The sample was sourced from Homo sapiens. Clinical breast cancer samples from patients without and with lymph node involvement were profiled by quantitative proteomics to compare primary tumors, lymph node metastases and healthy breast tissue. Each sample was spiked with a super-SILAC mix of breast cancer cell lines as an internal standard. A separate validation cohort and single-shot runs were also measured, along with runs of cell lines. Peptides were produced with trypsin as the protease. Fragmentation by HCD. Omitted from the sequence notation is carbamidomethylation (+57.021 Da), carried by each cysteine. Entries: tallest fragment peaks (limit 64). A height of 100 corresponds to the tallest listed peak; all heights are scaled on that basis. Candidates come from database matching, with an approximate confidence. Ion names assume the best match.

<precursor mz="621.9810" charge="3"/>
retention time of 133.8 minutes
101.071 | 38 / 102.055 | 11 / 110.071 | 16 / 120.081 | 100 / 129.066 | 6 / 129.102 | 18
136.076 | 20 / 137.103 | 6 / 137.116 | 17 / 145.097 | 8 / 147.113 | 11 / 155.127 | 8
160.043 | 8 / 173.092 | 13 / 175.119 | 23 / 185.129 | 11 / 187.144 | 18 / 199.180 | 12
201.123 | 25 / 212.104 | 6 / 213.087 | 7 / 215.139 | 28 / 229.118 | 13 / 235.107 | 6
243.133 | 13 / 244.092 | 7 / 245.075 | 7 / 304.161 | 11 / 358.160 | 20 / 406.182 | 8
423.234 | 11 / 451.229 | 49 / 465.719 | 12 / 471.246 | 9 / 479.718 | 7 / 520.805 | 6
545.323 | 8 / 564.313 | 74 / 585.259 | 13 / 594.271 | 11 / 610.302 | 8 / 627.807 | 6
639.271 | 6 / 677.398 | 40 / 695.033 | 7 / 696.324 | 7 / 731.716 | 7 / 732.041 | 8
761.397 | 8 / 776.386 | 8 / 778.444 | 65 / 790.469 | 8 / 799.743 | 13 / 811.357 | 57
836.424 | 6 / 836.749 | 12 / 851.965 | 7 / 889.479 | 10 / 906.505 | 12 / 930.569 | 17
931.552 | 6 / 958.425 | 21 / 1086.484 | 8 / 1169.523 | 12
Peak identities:
ion	m/z
imm. F	120.081
y4	564.313
y6	778.444
b8	811.357
y3	451.229
y5	677.398
imm. Q	101.071
int TL	215.139
y1	175.119
b9	958.425
int TL-CO	187.144
imm. H	110.071
b11-H2O^2	585.259
b2	173.092
y7	906.505
b11-H2O	1169.523
imm. E	102.055
b4	423.234
y2	304.161
b11^2	594.271
int AL	185.129
y7-NH3	889.479
b10	1086.484
a2	145.097
b8^2	406.182
b7	696.324
b9^2	479.718
int ED	245.075
Interpretation: TALHSGEDFQTLLFER, probability 0.99
PTMs: none | Theoretical neutral mass: 1862.9163 Da | From protein: Complement C1q tumor necrosis factor-related protein 6 (C1QTNF6, Q9BXI9) | Taxon: Homo sapiens | Neutral mass: 1862.921 Da | Residues whose order the peaks leave open: T1-A2, L3-H4, S5-E7